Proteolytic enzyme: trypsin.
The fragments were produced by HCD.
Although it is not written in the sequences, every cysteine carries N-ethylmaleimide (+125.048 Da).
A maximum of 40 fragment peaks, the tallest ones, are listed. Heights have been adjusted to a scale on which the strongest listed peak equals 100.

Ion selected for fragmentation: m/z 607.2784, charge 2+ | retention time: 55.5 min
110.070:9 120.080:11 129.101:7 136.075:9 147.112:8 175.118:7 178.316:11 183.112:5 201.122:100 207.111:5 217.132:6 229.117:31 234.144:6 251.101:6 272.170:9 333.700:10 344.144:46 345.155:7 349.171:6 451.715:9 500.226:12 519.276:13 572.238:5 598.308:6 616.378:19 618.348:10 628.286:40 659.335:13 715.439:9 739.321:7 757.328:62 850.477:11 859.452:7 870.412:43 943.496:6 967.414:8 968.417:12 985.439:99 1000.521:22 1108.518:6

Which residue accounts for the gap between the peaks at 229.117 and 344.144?
gap=115.027; residue=aspartate (D); residue mass=115.027

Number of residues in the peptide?
Residue count: 9.

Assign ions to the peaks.
175.118 y1 +R
272.170 y2 +P
500.226 y3 +C
628.286 y4 +Q
757.328 y5 +E
870.412 y6 +L
985.439 y7 +D
229.117 b2 +DL
344.144 b3 +D
739.321 y5-H2O
968.417 y7-NH3
201.122 a2

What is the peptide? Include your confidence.
DLDLEQCPR [almost certain]